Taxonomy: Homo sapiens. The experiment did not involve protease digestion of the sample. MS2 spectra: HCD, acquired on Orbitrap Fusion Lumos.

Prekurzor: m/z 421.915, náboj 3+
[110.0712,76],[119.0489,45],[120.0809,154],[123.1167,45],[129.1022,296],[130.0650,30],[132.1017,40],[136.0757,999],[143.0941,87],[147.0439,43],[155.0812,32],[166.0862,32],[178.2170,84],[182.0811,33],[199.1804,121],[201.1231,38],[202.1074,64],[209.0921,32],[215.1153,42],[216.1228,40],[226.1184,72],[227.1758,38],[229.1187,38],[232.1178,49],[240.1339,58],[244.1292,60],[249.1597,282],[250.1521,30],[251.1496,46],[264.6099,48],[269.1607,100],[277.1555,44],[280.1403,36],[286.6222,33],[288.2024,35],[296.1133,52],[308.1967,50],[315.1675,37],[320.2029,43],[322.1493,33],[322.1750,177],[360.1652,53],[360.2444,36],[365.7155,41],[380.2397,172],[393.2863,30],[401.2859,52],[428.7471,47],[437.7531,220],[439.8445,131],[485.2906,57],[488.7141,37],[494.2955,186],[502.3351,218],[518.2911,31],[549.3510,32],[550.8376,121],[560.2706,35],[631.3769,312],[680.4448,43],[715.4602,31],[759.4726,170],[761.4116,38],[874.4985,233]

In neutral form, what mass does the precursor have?
Multiplying (m/z − 1.00728) by 3 gives a neutral mass of 1262.723 Da.

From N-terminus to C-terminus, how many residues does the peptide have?
A total of 10 residues.

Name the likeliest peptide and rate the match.
YLLDKETLRL
Match confidence: confident

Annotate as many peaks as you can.
136.0757	Y immonium
631.3769	y5
249.1597	a2
874.4985	y7
437.7531	y7^2
502.3351	y4
494.2955	y8^2
380.2397	y6^2
759.4726	y6
550.8376	y9^2
199.1804	internal LL-CO
244.1292	internal DK
485.2906	y8-H2O^2
401.2859	y3
428.7471	y7-H2O^2
277.1555	b2
132.1017	y1
201.1231	internal LD-CO
229.1187	internal LD
227.1758	internal LL
288.2024	y2

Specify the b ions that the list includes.
b2.